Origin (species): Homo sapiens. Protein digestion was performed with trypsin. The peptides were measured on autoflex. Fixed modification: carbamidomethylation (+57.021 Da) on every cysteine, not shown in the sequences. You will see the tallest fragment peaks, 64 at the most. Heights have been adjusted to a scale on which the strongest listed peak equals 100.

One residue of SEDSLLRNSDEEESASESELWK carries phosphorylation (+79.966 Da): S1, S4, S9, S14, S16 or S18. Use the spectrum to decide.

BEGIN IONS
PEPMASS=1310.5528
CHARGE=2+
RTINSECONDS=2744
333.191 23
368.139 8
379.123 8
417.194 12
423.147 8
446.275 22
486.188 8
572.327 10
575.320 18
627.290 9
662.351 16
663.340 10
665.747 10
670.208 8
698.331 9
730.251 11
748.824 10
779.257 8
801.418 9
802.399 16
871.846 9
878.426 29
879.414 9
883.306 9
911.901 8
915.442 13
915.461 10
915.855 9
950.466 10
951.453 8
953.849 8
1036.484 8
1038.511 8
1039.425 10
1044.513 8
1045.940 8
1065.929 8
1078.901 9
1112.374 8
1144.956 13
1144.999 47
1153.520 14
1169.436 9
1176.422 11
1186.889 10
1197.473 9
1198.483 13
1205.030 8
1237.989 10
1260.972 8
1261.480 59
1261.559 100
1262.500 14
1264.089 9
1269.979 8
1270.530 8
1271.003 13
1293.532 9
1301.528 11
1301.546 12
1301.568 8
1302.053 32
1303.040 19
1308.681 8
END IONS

Evidence: b(7) at 801.418 and b(8) at 915.461. Fits S9. Does not fit S4. Take y(9) at 1036.484 and b(10) at 1197.473: this evidence fits S9 and not S14. Modification at S9 explains b(15)++ at 871.846, y(7) at 878.426 and b(10) at 1197.473; modification at S16 does not. S9 bears the modification, and the peptide is SEDSLLRNS(+79.97)DEEESASESELWK.

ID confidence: fairly high, 85%
Not ruled out: SEDS(+79.97)LLRNSDEEESASESELWK | very low, 5%; S(+79.97)EDSLLRNSDEEESASESELWK | very low, 5%
Labelled peaks for the leading candidate: 333.191 = y(2), 446.275 = y(3), 575.320 = y(4), 627.290 = b(6)-H2O, 662.351 = y(5), 801.418 = b(7), 871.846 = b(15)++, 878.426 = y(7), 915.461 = b(8), 1036.484 = y(9), 1078.901 = b(19)-H2O++, 1144.999 = y(19)++, 1153.520 = y(20)-H3PO4++, 1197.473 = b(10), 1198.483 = b(10) 13C, 1261.559 = parent-H3PO4++, 1301.546 = parent-H2O++, 1302.053 = parent-NH3++